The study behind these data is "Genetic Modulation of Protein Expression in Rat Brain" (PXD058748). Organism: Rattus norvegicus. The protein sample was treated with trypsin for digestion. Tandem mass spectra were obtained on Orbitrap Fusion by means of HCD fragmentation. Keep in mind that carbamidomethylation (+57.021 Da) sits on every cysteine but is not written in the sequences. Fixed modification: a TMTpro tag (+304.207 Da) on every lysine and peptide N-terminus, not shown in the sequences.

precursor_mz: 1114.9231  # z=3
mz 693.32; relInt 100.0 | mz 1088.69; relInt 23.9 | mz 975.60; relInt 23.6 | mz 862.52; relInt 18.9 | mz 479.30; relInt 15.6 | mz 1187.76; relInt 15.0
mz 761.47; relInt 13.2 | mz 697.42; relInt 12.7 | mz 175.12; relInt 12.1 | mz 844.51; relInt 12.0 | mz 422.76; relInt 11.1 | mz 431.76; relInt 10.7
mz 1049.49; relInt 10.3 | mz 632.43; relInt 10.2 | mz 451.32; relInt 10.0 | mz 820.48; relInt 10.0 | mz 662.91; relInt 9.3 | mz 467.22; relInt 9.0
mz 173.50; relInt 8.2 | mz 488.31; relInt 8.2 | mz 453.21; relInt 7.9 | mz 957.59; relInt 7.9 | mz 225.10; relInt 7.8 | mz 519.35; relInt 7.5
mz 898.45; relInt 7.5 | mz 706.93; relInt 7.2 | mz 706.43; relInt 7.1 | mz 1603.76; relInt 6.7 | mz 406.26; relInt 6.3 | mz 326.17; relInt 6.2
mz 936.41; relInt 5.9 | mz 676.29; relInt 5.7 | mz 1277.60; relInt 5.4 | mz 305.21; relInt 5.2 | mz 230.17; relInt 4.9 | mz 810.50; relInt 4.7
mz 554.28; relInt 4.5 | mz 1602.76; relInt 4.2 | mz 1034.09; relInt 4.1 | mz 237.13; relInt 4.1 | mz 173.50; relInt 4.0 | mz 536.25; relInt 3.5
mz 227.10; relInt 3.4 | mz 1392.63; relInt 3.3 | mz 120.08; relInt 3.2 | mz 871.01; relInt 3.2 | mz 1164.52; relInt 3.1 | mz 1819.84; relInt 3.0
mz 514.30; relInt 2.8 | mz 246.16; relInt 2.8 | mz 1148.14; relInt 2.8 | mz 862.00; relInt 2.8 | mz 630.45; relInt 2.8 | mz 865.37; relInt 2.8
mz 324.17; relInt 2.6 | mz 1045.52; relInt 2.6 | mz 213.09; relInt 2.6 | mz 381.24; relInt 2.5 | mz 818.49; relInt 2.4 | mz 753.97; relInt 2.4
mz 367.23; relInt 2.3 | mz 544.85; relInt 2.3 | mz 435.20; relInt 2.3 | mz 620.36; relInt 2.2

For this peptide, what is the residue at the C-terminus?
R, that is, arginine.

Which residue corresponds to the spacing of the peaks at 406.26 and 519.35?
Subtraction gives 113.09, which matches the residue mass of leucine or isoleucine (L/I) (113.08).

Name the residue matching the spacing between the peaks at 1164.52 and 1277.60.
Peak-to-peak difference 113.08; matches leucine or isoleucine (L/I), residue mass 113.08.

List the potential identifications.
TLLETLLVHSLDTPLDIDIAGDPEYER
Est. probability: 0.99

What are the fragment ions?
ion	m/z
y1	175.12
y3	467.22
y5	693.32
y7	865.37
y8	936.41
y9	1049.49
y10	1164.52
y11	1277.60
y12	1392.63
y14	1602.76
b1	406.26
b2	519.35
b3	632.43
b4	761.47
b5	862.52
b6	975.60
b7	1088.69
b8	1187.76
b9(2+)	662.91
b10(2+)	706.43
b12(2+)	820.48
b13(2+)	871.01
y5-NH3	676.29
b5-H2O	844.51
b6-H2O	957.59
b10-H2O(2+)	697.42
b11-H2O(2+)	753.97
b13-H2O(2+)	862.00
int(DP)	213.09
int(HS)	225.10
int(PE)	227.10
int(VH)	237.13
int(VHS)	324.17
int(PLD)	326.17
int(HSLD)	453.21
int(PLDID)	554.28
cleaved tag	305.21
b10(2+) iso1	706.93
y14 iso1	1603.76

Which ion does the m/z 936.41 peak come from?
Ion y8 is the peak at m/z 936.41: the last 8 residues (AGDPEYER), charge 1+.